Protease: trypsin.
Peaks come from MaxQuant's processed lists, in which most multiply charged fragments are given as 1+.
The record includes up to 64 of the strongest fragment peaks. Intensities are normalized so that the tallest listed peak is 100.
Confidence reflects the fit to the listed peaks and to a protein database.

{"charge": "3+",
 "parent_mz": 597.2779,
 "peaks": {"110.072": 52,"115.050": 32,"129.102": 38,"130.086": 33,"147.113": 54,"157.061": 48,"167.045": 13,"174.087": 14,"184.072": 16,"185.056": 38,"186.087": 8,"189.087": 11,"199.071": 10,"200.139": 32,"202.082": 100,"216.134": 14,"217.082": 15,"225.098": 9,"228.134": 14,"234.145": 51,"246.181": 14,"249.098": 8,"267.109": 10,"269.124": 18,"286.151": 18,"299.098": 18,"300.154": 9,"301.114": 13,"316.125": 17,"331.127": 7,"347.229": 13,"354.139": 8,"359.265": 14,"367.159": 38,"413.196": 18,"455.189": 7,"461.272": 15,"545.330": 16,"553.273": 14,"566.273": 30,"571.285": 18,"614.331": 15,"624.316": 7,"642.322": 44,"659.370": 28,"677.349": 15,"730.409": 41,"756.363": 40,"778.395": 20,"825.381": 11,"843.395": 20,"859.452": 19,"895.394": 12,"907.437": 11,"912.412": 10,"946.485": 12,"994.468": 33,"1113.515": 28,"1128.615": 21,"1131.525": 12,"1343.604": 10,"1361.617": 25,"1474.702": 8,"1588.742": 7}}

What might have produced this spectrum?
SNNITEHSETSENLSK - 99%

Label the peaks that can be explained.
147.113 [y1 +K], 234.145 [y2 +S], 347.229 [y3 +L], 461.272 [y4 +N], 677.349 [y6 +SE], 778.395 [y7 +T], 907.437 [y8 +E], 994.468 [y9 +S], 1131.525 [y10 +H], 566.273 [y10++], 1361.617 [y12 +TE], 1474.702 [y13 +I], 1588.742 [y14 +N], 202.082 [b2 +SN], 316.125 [b3 +N], 129.102 [y1-H2O], 130.086 [y1-NH3], 216.134 [y2-H2O], 1113.515 [y10-H2O], 1343.604 [y12-H2O], 184.072 [b2-H2O], 185.056 [b2-NH3], 299.098 [b3-NH3], 174.087 [a2], 189.087 [int(TS)], 199.071 [int(SE-H2O)], 200.139 [int(NI-CO)], 217.082 [int(SE)], 225.098 [int(HS)], 228.134 [int(NI)], 249.098 [int(EH-H2O)], 267.109 [int(EH)], 331.127 [int(SEN)], 354.139 [int(EHS)], 455.189 [int(TEHS)], 110.072 [Imm-H]

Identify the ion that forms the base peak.
It is b2 at m/z 202.082: the first 2 residues (SN), charge 1+.

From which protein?
Muscle M-line assembly protein unc-89 (LOC118275371, A0A9R0EP48, Spodoptera frugiperda), residues 247 to 262 (not unique: other genes encoding it, 1).

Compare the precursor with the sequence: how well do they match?
The calculated m/z is 597.2781, so the error is -0.4 ppm.

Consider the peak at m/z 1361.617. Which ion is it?
That's y12 at m/z 1361.617, in other words the last 12 residues (TEHSETSENLSK), charge 1+.